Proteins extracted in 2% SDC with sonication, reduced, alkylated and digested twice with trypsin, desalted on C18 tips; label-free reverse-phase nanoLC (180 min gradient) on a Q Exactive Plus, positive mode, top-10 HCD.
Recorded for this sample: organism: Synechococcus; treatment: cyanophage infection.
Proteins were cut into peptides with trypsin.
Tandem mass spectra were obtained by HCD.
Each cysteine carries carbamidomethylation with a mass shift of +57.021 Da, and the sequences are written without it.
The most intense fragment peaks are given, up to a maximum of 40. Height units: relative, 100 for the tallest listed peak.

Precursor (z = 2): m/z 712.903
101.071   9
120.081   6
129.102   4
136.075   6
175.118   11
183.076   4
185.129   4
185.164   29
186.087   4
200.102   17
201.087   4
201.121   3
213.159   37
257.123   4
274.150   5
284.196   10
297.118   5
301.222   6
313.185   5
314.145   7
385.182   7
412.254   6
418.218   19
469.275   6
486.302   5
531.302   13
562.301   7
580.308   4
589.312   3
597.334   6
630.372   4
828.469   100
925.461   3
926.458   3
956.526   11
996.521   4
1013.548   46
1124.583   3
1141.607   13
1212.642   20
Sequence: VLAQGQPTVIGWR 0.99
Mods: none | Theoretical neutral mass: 1423.7936 Da | Measured neutral mass: 1423.791 Da
Peak identities:
Imm-Q	101.07
y1	175.12
internal LA	185.13
a2	185.16
internal QG	186.09
internal AQ	200.10
internal TV	201.12
b2	213.16
internal AQG	257.12
b3	284.20
internal LAQ	313.19
internal QGQ	314.15
internal AQGQ	385.18
b4	412.25
y3	418.22
b5	469.28
y4	531.30
y10-H2O++	562.30
b6-NH3	580.31
b6	597.33
y5	630.37
y7	828.47
y8	956.53
y9-NH3	996.52
y9	1013.55
y10-NH3	1124.58
y10	1141.61
y11	1212.64